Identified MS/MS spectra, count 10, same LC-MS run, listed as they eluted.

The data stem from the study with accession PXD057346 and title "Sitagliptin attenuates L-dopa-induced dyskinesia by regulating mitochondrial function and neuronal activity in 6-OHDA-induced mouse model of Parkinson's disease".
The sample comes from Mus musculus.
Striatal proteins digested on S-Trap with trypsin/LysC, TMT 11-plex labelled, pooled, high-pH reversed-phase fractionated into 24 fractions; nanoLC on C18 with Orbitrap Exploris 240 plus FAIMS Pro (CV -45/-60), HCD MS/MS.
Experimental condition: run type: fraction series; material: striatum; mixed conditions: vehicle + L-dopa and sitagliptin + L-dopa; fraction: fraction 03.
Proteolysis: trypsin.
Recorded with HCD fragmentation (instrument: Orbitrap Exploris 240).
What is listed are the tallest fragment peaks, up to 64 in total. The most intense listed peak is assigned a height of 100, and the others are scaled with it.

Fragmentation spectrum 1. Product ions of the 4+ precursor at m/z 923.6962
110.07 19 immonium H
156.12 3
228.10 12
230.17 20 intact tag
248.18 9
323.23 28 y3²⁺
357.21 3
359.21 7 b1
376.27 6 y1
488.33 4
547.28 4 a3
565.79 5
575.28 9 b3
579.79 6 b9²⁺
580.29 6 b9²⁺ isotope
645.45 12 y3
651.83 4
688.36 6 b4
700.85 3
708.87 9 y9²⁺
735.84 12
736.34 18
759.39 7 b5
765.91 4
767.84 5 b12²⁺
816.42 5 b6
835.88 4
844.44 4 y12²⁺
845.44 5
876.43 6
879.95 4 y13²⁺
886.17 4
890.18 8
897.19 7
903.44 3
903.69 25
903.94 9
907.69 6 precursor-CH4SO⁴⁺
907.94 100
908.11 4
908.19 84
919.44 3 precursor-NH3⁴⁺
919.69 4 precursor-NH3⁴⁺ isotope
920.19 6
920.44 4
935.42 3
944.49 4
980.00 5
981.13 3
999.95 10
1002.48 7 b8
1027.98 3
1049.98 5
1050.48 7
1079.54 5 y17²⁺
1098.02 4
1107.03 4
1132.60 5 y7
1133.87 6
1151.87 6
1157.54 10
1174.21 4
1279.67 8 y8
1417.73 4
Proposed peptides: {"(tmt)-ESELAGADRM(ox)NDEAAQAGTLHFNEEDLRK(tmt)": "secure"}
Error: -10.6 ppm | Backbone bonds with an ion: 15 of 28 | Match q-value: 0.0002

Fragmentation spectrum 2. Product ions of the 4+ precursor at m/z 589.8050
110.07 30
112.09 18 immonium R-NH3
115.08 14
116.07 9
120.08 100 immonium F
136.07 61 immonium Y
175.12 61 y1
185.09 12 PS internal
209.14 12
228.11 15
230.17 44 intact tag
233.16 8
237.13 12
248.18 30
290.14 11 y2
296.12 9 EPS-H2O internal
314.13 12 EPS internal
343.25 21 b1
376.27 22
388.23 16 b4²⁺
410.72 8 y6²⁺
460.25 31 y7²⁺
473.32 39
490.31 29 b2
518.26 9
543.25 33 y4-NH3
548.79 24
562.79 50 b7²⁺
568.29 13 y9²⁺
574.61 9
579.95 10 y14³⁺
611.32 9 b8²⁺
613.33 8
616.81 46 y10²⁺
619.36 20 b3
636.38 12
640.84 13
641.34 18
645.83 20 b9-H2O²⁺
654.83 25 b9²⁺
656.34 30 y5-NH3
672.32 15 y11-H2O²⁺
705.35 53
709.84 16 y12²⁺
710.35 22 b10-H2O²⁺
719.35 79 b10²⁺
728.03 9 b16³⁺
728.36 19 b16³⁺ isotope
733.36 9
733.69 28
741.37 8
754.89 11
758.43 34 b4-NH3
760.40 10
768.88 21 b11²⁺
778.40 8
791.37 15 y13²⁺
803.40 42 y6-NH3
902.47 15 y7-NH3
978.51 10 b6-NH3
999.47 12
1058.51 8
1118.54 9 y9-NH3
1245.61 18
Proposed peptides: {"(tmt)-LFERYGEPSEVFINRDR": "secure"}
Error: -11.2 ppm | Backbone bonds with an ion: 12 of 16 | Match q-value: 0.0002

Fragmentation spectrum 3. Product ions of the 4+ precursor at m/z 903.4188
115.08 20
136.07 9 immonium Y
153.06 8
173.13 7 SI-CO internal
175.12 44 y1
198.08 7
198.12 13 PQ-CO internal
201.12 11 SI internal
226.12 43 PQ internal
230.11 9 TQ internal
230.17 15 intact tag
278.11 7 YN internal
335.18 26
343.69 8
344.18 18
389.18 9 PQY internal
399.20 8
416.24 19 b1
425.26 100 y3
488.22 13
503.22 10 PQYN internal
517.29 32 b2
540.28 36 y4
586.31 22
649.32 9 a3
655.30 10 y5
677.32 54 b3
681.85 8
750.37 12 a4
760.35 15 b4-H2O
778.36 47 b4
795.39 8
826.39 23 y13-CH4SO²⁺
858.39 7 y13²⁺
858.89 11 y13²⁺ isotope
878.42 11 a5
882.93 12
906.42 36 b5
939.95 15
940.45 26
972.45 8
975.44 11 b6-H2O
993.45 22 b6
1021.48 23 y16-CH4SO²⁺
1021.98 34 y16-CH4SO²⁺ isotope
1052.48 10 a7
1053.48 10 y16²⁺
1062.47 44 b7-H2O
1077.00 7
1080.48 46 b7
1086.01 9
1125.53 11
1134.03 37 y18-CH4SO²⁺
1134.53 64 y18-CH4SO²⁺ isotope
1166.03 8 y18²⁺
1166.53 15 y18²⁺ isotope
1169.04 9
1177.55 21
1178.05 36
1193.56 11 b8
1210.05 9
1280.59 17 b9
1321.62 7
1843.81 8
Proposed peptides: {"(tmt)-WTC(cam)TQSSISPQYNIC(cam)EQM(ox)VQIRDDHIR": "secure"}
Error: -14.0 ppm | Backbone bonds with an ion: 15 of 26 | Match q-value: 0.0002

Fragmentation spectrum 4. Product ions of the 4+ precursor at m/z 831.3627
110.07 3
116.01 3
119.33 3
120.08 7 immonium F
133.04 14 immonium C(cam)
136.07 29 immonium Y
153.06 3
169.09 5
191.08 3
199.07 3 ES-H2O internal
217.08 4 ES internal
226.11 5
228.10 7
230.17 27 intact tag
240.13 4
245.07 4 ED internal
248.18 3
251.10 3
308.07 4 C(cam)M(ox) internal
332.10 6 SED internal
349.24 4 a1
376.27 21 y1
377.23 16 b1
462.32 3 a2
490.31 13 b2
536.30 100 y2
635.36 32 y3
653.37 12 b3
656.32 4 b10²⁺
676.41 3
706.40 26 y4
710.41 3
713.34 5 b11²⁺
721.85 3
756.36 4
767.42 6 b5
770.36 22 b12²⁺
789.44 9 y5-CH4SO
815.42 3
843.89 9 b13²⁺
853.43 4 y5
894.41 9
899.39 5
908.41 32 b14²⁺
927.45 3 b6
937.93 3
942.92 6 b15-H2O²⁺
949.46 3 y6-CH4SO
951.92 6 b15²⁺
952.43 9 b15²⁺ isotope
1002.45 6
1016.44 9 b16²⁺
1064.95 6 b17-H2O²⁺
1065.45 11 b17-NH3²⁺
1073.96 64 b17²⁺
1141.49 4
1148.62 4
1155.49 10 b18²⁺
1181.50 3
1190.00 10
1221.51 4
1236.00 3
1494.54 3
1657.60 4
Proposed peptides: {"(tmt)-FIYGGC(cam)GGNRNNFESEDYC(cam)M(ox)AVC(cam)K(tmt)": "secure"}
Error: -15.0 ppm | Backbone bonds with an ion: 19 of 23 | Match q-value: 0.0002

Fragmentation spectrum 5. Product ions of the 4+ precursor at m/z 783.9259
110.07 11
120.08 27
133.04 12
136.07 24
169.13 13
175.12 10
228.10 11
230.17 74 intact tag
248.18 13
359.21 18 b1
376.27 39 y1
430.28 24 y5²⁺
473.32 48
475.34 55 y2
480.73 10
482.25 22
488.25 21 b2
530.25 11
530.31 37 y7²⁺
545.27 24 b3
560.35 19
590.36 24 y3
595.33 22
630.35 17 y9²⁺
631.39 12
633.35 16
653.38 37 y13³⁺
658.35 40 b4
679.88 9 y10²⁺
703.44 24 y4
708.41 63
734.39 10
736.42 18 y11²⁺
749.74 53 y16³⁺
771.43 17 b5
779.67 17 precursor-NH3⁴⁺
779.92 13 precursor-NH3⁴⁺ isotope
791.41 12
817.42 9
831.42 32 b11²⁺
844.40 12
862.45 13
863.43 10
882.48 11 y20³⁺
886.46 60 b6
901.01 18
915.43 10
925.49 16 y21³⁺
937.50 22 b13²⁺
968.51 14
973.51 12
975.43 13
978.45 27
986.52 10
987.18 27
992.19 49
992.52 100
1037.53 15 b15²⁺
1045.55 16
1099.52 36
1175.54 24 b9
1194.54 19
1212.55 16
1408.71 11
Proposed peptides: {"(tmt)-EEGIIDSSDK(tmt)EIVAEAERLDVK(tmt)": "secure"}
Error: -13.6 ppm | Backbone bonds with an ion: 16 of 21 | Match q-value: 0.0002
Probable second peptide in the scan: (tmt)-AGFQTEDFSLYAC(cam)ASPK(tmt)/3 at m/z 784.05, with 473.32 = y2, 560.35 = y3, 633.35 = b4, 734.39 = b5, 791.41 = y5, 862.45 = y6, 863.43 = b6, 978.45 = b7, 1212.55 = b9

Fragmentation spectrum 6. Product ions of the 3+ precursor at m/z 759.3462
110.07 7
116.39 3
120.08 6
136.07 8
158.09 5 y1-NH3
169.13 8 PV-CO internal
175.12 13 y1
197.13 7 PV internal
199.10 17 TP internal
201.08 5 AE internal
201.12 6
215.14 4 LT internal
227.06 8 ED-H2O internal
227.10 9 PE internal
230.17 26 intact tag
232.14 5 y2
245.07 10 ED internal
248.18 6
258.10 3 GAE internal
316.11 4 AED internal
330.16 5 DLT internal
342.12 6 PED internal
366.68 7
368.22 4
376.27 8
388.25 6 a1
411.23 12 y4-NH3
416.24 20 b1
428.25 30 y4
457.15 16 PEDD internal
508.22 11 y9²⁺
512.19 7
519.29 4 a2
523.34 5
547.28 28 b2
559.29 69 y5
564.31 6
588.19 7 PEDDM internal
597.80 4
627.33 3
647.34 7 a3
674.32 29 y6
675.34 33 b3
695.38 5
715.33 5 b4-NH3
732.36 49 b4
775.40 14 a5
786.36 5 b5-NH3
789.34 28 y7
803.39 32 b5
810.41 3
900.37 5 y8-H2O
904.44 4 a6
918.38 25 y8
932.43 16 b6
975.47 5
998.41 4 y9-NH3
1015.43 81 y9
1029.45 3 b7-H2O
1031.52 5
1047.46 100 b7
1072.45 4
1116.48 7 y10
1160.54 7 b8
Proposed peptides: {"(tmt)-WMQGAEDLTPEDDMPVGR": "secure"}
Error: -12.5 ppm | Backbone bonds with an ion: 16 of 17 | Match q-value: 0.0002

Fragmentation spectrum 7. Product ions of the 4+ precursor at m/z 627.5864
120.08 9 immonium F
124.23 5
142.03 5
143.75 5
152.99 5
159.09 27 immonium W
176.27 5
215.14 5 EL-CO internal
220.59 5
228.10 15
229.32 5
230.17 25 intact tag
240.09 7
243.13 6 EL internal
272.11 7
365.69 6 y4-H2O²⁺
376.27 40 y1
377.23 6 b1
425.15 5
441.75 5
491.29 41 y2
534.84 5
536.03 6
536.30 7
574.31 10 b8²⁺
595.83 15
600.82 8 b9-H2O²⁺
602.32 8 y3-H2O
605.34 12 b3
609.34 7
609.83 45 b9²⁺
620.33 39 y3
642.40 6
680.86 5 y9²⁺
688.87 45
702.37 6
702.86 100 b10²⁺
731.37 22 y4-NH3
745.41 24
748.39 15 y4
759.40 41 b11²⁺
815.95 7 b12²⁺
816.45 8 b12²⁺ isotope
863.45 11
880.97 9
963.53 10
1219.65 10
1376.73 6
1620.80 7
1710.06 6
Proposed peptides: {"(tmt)-FVELARDSAWILEQEDK(tmt)": "secure"}
Error: -12.3 ppm | Backbone bonds with an ion: 11 of 16 | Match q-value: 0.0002

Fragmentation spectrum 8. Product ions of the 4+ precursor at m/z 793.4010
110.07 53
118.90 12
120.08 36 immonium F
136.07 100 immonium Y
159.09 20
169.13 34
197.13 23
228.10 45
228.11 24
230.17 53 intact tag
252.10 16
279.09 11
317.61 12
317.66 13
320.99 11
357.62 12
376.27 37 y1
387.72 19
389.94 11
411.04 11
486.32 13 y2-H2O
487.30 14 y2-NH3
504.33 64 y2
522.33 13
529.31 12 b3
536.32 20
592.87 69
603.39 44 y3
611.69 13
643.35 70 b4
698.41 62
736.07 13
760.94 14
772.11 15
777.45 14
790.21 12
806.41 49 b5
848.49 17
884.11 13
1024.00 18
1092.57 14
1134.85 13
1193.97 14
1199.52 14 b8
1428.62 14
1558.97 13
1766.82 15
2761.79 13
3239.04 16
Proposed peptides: {"(tmt)-GIENYYDDLDFK(tmt)NIM(ox)DFVQK(tmt)": "probable"}
Error: -15.8 ppm | Backbone bonds with an ion: 7 of 19 | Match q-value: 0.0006

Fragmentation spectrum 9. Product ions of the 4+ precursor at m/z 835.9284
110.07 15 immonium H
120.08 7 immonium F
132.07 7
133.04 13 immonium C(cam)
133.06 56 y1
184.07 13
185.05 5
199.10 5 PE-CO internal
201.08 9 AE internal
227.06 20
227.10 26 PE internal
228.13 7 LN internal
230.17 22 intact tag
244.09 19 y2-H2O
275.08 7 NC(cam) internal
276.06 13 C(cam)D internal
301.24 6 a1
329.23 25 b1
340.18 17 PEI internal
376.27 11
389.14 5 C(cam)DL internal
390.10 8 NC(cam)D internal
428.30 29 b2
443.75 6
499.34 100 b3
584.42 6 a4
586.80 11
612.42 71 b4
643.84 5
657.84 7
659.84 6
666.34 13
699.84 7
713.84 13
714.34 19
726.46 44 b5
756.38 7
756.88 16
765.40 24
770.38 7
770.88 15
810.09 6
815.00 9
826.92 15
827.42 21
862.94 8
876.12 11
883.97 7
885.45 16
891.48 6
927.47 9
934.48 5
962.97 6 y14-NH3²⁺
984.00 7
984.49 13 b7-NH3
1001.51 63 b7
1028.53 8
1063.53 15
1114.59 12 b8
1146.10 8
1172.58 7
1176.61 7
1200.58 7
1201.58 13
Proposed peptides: {"(tmt)-VVALNC(cam)DLIGDAFWK(tmt)EHPEILAEEN": "probable"}
Error: -11.1 ppm | Backbone bonds with an ion: 8 of 24 | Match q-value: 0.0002

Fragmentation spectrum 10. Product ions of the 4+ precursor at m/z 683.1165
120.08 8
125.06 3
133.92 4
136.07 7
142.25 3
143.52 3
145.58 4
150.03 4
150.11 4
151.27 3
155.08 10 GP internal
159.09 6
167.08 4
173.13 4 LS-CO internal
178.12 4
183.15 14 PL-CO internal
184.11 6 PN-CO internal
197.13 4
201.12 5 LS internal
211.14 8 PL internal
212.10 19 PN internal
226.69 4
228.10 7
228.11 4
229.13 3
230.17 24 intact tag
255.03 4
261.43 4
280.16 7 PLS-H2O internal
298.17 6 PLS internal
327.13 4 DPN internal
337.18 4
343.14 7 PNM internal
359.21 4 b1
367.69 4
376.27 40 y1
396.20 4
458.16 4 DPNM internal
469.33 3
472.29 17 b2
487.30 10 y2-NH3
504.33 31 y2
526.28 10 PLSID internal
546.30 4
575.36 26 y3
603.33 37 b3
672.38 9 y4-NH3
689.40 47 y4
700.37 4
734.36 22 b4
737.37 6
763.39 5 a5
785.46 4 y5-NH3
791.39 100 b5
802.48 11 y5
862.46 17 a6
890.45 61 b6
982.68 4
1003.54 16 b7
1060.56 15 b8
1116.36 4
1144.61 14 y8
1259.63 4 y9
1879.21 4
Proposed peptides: {"(tmt)-ELMMGVLGPLSIDPNMLNAQK(tmt)": "secure"}
Error: -13.3 ppm | Backbone bonds with an ion: 15 of 20 | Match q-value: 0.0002